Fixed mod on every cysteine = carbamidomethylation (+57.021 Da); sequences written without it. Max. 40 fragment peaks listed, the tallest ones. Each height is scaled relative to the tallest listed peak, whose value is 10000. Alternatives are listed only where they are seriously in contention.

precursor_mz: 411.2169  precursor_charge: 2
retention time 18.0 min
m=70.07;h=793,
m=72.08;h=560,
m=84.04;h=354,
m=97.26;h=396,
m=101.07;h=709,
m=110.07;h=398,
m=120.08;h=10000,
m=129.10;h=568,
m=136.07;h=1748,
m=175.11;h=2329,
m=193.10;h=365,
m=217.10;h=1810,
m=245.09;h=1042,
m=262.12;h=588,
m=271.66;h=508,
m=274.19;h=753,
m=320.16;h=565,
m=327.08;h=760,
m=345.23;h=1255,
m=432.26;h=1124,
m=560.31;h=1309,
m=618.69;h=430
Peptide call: FNQSAVR (0.99)
Formula: C35H56N12O11 | Theoretical neutral mass: 820.4192 Da | Share of listed intensity explained: 64% | Cleavages seen: 4 of 6 | Observed mass: 820.419 Da | Residues the ladder does not order: F1-N2, V6-R7
Matched peaks:
m=70.07;h=793 none,
m=72.08;h=560 Imm-V,
m=84.04;h=354 Imm-Q-NH3,
m=97.26;h=396 none,
m=101.07;h=709 Imm-Q,
m=110.07;h=398 none,
m=120.08;h=10000 Imm-F,
m=129.10;h=568 none,
m=136.07;h=1748 none,
m=175.11;h=2329 none,
m=193.10;h=365 none,
m=217.10;h=1810 none,
m=245.09;h=1042 b2-NH3,
m=262.12;h=588 b2,
m=271.66;h=508 y5-H2O 2+,
m=274.19;h=753 y2,
m=320.16;h=565 none,
m=327.08;h=760 none,
m=345.23;h=1255 y3,
m=432.26;h=1124 y4,
m=560.31;h=1309 y5,
m=618.69;h=430 none

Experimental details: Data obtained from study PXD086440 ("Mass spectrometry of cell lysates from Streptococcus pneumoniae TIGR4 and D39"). The study's record names Streptococcus pneumoniae TIGR4 and Streptococcus pneumoniae D39. Recorded for this sample: strain: D39; genotype: wild type; material: cell lysate; extract: size-exclusion fractions 4-5, >10 kDa, SDS-PAGE band. Protease: trypsin. Instrument | Q Exactive HF.